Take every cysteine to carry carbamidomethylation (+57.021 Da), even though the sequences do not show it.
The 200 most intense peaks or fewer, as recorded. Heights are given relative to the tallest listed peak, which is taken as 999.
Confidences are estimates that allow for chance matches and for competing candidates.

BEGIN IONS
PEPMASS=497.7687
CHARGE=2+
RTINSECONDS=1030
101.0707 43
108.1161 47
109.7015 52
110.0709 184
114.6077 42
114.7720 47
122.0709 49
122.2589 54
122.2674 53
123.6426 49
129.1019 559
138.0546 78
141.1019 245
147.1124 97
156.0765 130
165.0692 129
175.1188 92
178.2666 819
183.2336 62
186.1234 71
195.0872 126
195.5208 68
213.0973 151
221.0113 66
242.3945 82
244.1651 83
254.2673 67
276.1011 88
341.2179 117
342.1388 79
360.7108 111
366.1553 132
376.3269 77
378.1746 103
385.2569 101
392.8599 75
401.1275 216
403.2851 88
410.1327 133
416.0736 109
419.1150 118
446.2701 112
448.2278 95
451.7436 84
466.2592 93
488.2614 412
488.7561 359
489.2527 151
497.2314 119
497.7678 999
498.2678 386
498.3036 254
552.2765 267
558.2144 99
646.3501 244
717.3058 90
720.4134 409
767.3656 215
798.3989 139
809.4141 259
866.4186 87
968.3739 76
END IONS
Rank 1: KGEQGGPPPK
Est. probability: 90%
Molecular formula: C43H71N13O14 | Monoisotopic mass: 993.5243 Da | Precursor error: -1.5 ppm | Bond coverage: 4 of 9 | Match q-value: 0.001 | Protein match: Translation initiation factor eIF2B subunit delta (EIF2B4, A0A096N5X3) | Position in protein: 140-149
Marked peaks:
* 101.0707 = immonium Q
* 129.1019 = y1-18
* 147.1124 = y1
* 186.1234 = b2
* 244.1651 = y2
* 341.2179 = y3
* 497.7678 = p(2+)
* 498.2678 = p(2+) M+1
* 809.4141 = y8

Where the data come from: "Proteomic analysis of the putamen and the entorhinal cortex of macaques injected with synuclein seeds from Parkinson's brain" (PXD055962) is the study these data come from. Recorded for this sample: organism: Papio (baboon). Digestion enzyme: trypsin. Acquired on Orbitrap Fusion Lumos with HCD.